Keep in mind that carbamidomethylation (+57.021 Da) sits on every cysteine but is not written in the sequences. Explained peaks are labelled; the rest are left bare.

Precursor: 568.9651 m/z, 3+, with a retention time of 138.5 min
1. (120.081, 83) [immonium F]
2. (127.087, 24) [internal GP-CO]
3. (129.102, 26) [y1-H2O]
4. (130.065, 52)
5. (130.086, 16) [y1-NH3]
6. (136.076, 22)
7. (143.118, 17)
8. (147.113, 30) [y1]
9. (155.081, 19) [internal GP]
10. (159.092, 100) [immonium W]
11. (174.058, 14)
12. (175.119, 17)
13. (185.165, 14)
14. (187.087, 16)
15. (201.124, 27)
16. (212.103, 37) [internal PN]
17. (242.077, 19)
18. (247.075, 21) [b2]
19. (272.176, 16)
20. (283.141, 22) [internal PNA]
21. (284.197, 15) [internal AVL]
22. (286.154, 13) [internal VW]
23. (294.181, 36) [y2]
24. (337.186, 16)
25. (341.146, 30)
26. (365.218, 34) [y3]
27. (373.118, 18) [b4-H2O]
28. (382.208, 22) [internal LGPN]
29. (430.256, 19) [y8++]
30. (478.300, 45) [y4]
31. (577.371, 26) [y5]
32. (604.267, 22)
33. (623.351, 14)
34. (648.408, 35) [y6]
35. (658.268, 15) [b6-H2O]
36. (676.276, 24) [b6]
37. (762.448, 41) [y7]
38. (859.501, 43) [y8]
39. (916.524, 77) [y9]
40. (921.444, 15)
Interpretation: MDGSVWLGPNAVLAFK (confident, 99%)
Modified residues: none
Formula: C79H121N19O21S
Precursor mass error: +1.7 ppm
Share of listed intensity explained: 73%
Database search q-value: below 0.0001
Source protein: L-2-hydroxyglutarate dehydrogenase, mitochondrial (l2hgdh, A0A8C4IQ18)
Location: 332-347
Taxon: Dicentrarchus labrax
Stretches of unproven order: M1-D2, G3-W6

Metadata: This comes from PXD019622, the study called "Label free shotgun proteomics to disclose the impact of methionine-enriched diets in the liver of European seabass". The biological material was derived from Dicentrarchus labrax. Experimental condition: material: liver; time: 85 days of feeding. The proteins were cleaved with trypsin. Source instrument: Q Exactive.